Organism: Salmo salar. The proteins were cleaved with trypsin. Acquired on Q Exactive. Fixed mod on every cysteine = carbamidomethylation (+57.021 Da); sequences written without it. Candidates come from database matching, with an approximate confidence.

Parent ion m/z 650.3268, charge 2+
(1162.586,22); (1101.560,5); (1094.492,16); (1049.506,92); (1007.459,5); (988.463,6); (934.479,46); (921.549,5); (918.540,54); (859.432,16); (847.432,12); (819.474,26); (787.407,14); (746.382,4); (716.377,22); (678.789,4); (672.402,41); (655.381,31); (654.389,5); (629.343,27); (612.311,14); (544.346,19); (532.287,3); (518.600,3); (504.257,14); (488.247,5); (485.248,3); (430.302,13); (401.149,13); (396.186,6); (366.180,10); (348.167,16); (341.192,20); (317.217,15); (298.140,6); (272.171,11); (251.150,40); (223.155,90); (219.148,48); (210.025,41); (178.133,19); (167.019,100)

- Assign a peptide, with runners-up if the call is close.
  * HIDFASPPYPR (99%)

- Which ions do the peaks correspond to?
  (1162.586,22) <y10>; (1101.560,5) <?>; (1094.492,16) <?>; (1049.506,92) <y9>; (1007.459,5) <?>; (988.463,6) <?>; (934.479,46) <y8>; (921.549,5) <?>; (918.540,54) <?>; (859.432,16) <?>; (847.432,12) <?>; (819.474,26) <?>; (787.407,14) <y7>; (746.382,4) <?>; (716.377,22) <y6>; (678.789,4) <?>; (672.402,41) <?>; (655.381,31) <?>; (654.389,5) <?>; (629.343,27) <y5>; (612.311,14) <y5-NH3>; (544.346,19) <?>; (532.287,3) <y4>; (518.600,3) <?>; (504.257,14) <?>; (488.247,5) <?>; (485.248,3) <?>; (430.302,13) <?>; (401.149,13) <?>; (396.186,6) <?>; (366.180,10) <b3>; (348.167,16) <b3-H2O>; (341.192,20) <?>; (317.217,15) <?>; (298.140,6) <?>; (272.171,11) <y2>; (251.150,40) <b2>; (223.155,90) <a2>; (219.148,48) <?>; (210.025,41) <?>; (178.133,19) <?>; (167.019,100) <?>

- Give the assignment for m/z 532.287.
  The ion y4 accounts for m/z 532.287: the last 4 residues (PYPR), charge 1+.